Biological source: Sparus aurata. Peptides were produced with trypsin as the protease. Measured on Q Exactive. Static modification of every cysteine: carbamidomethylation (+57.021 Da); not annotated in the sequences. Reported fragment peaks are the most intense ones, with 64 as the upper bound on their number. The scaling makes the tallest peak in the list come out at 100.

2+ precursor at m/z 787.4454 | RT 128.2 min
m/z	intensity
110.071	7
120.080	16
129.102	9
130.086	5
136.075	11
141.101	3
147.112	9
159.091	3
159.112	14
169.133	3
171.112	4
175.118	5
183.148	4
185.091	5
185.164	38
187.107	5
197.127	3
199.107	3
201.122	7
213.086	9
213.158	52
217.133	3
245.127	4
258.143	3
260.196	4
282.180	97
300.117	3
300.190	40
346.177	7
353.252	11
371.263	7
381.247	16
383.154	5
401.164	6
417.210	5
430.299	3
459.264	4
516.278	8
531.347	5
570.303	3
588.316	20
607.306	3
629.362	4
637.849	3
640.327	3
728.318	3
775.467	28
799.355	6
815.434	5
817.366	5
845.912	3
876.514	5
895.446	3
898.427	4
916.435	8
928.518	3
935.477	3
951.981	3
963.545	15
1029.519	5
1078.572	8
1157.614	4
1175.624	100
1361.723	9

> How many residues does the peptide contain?
15 residues.

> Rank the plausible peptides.
VLSVPDSTPFTAVLK
Chance of being right: 0.99

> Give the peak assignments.
120.080 immonium F | 129.102 y1-H2O | 130.086 y1-NH3 | 147.112 y1 | 159.112 internal-SV-CO | 169.133 internal-VP-CO | 171.112 internal-AV | 185.091 internal-PD-CO | 185.164 a2 | 187.107 internal-SV | 197.127 internal-VP | 199.107 internal-TP | 201.122 internal-LS | 213.086 internal-PD | 213.158 b2 | 217.133 internal-PF-CO | 245.127 internal-PF | 260.196 y2 | 282.180 b3-H2O | 300.117 internal-PDS | 300.190 b3 | 346.177 internal-TPF | 381.247 b4-H2O | 401.164 internal-PDST | 417.210 internal-PFTA | 430.299 y4 | 516.278 internal-PFTAV | 531.347 y5 | 588.316 y11^2+ | 629.362 internal-PFTAVL | 637.849 y12^2+ | 775.467 y7 | 876.514 y8 | 963.545 y9 | 1078.572 y10 | 1157.614 y11-H2O | 1175.624 y11 | 1361.723 y13

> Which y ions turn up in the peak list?
y1, y2, y4, y5, y7, y8, y9, y10, y11, y12 and y13.

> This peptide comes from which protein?
Ubiquitin-fold modifier 1 (UFM1, A0A671WNM5), residues 20 to 34.

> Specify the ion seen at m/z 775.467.
The peak at m/z 775.467 is assigned to y7, which represents the last 7 residues (PFTAVLK), charge 1+.

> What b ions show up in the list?
b2 and b3.